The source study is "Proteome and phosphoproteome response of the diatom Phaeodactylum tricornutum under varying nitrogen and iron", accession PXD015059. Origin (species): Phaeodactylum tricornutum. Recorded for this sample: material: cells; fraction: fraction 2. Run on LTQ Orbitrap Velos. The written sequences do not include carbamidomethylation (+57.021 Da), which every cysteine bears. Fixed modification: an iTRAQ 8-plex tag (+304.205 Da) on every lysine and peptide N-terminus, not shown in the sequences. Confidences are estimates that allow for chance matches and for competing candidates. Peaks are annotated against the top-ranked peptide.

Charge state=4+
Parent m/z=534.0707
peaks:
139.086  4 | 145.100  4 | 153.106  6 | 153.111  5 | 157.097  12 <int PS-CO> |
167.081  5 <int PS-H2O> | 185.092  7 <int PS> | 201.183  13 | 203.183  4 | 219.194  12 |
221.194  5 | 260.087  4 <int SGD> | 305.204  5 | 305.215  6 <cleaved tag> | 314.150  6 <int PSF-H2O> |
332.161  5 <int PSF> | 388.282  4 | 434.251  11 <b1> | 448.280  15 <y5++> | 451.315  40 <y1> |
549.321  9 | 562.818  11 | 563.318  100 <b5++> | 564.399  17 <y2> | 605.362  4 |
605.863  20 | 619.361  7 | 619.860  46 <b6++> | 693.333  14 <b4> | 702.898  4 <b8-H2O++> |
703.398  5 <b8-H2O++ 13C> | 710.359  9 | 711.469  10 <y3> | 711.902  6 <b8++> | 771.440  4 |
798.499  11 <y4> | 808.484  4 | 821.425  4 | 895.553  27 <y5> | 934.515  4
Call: ESGDKIPSFLK (prob. 99%)
Modified residues: only the fixed ones
Chemical formula: C76[13C]21H161N22[15N]3O27
Precursor error: -3.4 ppm
Intensity explained: 72%
Order not fixed by the main ion series: S2-D4